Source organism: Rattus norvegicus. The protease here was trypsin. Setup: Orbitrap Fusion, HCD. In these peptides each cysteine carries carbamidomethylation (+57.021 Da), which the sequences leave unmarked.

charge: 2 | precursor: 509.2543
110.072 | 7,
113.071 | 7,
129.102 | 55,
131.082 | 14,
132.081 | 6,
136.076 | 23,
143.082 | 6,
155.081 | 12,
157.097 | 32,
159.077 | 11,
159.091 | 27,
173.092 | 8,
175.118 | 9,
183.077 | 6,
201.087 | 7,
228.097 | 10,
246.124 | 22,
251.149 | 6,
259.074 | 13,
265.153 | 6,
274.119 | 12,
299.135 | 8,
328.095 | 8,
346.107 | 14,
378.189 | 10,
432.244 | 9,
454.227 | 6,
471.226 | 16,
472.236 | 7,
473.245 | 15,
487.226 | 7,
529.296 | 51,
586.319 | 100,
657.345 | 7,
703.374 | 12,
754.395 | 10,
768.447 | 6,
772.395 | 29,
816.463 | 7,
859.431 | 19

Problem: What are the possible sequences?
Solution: GTSWGPPTSK
ID confidence: 99%

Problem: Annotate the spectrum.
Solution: {"586.319": "y6", "129.102": "y1-H2O", "529.296": "y5", "772.395": "y7", "159.091": "Imm-W", "246.124": "int(SW-CO)", "859.431": "y8", "131.082": "a2", "274.119": "int(SW)", "155.081": "int(GP)", "159.077": "b2", "228.097": "b3-H2O", "754.395": "y7-H2O", "378.189": "y7-NH3++", "432.244": "y4", "472.236": "y9-NH3++", "265.153": "y5++"}